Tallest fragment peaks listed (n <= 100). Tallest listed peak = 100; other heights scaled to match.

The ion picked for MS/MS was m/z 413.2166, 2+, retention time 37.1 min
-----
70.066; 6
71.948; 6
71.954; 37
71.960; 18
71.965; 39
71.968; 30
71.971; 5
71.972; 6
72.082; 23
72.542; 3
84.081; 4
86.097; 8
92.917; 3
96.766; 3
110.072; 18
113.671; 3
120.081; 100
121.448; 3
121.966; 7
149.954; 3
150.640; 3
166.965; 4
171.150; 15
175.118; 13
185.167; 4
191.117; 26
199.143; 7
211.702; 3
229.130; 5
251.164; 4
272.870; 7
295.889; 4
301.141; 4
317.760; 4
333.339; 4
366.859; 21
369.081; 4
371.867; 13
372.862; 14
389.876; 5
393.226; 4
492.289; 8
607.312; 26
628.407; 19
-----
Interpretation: FADVFAR
Confidence in the match: 0.90
PTMs: none
Calculated mass: 824.4181 Da
Explained intensity: 37%
Bond coverage: 4 of 6
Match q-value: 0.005
Protein's organism: Rattus norvegicus
Neutral mass: 824.419 Da
Order not shown by the fragments: F1-A2, F5-A6
Ion assignments: [(120.081, "Imm-F"), (607.312, "y5"), (191.117, "a2"), (72.082, "Imm-V"), (175.118, "y1"), (492.289, "y4"), (229.130, "y2-NH3"), (393.226, "y3")]

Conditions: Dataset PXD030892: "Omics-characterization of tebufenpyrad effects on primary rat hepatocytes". The sample derives from Rattus norvegicus. Conditions of this sample: treatment: vehicle (DMSO); dose: 0 µM (1% DMSO); time: 24 h. Protease: trypsin. The data come from Q Exactive.